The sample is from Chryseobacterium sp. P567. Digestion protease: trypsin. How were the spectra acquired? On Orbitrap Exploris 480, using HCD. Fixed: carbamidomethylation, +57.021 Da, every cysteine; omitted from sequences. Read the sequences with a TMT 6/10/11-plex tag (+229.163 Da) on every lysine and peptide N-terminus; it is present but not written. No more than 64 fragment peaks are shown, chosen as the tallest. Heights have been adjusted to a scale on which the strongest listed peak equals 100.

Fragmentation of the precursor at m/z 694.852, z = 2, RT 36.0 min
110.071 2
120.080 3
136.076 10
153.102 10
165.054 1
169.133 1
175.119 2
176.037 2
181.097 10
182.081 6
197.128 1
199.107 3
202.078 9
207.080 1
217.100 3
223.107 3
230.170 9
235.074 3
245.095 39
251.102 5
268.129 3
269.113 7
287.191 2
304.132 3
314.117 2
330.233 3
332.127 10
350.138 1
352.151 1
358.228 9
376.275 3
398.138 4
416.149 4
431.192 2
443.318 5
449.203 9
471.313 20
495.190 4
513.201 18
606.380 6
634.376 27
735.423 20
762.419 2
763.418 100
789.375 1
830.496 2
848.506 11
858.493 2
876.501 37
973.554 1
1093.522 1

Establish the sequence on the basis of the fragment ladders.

The precursor ion at m/z 694.852 carries charge 2+, so its neutral mass is 1387.689 Da.

For the y series, read from the C-terminus and start from water plus a proton (19.018):
y1 182.081: +163.063 = Y
y2 269.113: +87.032 = S
y3 416.149: +147.036 = M(+15.99)
y4 513.201: +97.052 = P
Interval from the last y ion to the full peptide (MH+): 875.50 = a stretch that the mass alone does not identify

Beginning at a proton (1.007), read the b ions from the N-terminus:
b1 287.191: +286.184 = G with the terminal +229.16
b2 358.228: +71.037 = A
b3 471.313: +113.085 = L/I
b4 634.376: +163.063 = Y
b5 763.418: +129.042 = E
b6 876.501: +113.083 = L/I
b7 973.554: +97.053 = P
Gap from the last b ion to MH+ - H2O: 397.13 = a stretch that the mass alone does not identify

Peptide: GALYELPM(ox)SY | calculated mass: 1387.690 Da. The mass differences alone cannot distinguish L from I.

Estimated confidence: confident, 99%
Ion assignments:
Imm-Y	136.076
y1	182.081
internal-M(ox)S-CO	207.080
internal-PM(ox)-CO	217.100
whole tag	230.170
internal-M(ox)S	235.074
internal-PM(ox)	245.095
y2-H2O	251.102
y2	269.113
b1	287.191
internal-PM(ox)S-H2O	314.117
a2	330.233
internal-PM(ox)S	332.127
y3-CH4SO	352.151
b2	358.228
y3-H2O	398.138
y3	416.149
a3	443.318
y4-CH4SO	449.203
b3	471.313
y4-H2O	495.190
y4	513.201
a4	606.380
b4	634.376
a5	735.423
b5	763.418
a6	848.506
b6-H2O	858.493
b6	876.501
b7	973.554